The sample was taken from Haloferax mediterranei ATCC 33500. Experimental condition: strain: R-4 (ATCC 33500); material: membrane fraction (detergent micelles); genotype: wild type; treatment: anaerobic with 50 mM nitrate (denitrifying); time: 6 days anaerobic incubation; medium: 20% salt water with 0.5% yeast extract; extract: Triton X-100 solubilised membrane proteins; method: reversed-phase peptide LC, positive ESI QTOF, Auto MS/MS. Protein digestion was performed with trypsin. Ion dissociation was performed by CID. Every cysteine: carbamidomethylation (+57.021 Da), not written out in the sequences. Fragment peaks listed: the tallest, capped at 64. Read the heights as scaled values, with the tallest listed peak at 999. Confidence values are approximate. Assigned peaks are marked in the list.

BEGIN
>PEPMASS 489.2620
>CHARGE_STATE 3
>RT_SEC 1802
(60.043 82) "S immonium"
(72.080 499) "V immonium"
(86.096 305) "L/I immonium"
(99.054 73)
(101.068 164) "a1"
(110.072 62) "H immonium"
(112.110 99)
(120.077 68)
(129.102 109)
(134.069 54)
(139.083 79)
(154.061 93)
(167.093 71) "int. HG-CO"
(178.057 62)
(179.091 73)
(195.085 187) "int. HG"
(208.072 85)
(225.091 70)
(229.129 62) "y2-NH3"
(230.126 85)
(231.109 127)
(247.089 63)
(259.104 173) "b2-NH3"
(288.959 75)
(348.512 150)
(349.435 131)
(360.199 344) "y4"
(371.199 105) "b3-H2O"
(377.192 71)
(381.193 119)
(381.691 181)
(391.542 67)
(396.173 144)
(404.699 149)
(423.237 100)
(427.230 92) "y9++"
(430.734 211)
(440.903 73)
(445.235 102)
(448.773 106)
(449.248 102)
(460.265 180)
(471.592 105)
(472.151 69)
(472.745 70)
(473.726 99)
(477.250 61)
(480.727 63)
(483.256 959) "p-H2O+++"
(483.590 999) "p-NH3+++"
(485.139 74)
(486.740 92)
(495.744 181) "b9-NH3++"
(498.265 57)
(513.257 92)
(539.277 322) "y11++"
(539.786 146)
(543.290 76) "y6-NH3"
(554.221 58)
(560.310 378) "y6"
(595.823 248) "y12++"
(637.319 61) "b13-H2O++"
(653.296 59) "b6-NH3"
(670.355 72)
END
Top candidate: QFISHGHVTVGGAR, 90%
PTMs: none
Molecular formula: C64H100N22O18
Theoretical neutral mass: 1464.7586 Da
Error: +3.8 ppm
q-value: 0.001
Measured neutral mass: 1464.764 Da